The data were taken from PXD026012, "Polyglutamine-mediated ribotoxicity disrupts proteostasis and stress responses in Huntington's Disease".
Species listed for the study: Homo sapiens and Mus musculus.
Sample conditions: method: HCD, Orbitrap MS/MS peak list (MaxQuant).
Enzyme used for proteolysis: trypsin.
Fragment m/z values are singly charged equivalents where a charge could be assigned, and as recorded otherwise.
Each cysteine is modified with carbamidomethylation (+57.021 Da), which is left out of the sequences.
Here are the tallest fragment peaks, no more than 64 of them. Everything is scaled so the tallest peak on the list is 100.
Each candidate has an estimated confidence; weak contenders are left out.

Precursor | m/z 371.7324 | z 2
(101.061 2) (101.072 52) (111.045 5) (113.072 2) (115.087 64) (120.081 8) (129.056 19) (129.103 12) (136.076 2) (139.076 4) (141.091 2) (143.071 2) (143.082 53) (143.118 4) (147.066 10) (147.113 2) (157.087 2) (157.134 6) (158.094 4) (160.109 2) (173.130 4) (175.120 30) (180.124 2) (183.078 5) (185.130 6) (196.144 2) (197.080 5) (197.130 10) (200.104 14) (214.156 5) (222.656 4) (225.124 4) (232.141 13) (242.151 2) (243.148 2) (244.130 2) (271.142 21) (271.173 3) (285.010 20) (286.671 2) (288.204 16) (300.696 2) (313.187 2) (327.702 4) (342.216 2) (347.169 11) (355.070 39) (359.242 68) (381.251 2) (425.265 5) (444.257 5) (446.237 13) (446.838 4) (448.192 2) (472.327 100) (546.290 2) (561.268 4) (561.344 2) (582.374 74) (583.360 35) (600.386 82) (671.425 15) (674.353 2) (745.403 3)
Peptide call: AAQLAIR
Reliability: good, 90%
Lower-ranked matches: none found
Calculated monoisotopic mass: 741.4497 Da
Matched intensity: 65%
Neutral mass: 741.450 Da
Peaks accounted for: {"y1+": 175.120, "y2+": 288.204, "y3+": 359.242, "y4+": 472.327, "y5+": 600.386, "y5++": 300.696, "y6+": 671.425, "b2+": 143.082, "b3+": 271.142, "y1-NH3+": 158.094, "y3-NH3+": 342.216, "y5-NH3+": 583.360, "y6-NH3++": 327.702, "a2+": 115.087, "a3+": 243.148, "internal LA-CO": 157.134, "internal LA": 185.130, "internal AQ": 200.104, "internal QL-CO": 214.156, "internal QL": 242.151, "internal AQL": 313.187, "immonium Q": 101.072}